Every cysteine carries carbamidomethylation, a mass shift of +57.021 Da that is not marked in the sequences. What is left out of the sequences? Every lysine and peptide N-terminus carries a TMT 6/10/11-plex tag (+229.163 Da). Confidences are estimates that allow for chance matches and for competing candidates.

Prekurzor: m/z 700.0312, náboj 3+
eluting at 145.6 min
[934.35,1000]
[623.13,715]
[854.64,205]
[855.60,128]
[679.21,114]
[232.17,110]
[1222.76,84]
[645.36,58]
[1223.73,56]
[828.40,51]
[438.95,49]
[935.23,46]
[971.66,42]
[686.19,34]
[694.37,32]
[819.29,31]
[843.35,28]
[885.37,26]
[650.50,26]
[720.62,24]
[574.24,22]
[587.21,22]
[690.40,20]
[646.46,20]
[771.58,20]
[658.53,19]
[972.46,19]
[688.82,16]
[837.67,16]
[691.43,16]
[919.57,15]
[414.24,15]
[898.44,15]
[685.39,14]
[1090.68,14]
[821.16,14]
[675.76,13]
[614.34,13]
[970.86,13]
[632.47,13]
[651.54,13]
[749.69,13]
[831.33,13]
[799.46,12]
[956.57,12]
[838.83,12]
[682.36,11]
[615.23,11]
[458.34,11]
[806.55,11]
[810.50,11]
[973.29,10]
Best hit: unknown
Measured neutral mass: 2097.072 Da

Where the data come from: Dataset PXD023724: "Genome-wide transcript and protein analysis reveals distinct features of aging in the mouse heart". The sample under study is from Mus musculus. Sample conditions: strain: Diversity Outbred; material: heart; mixed in run: 10 mice of ages 6, 12 and 18 months, both sexes. The protease here was trypsin. Which instrument and fragmentation? Orbitrap Fusion and CID. Fragment tolerance: 0.5 m/z.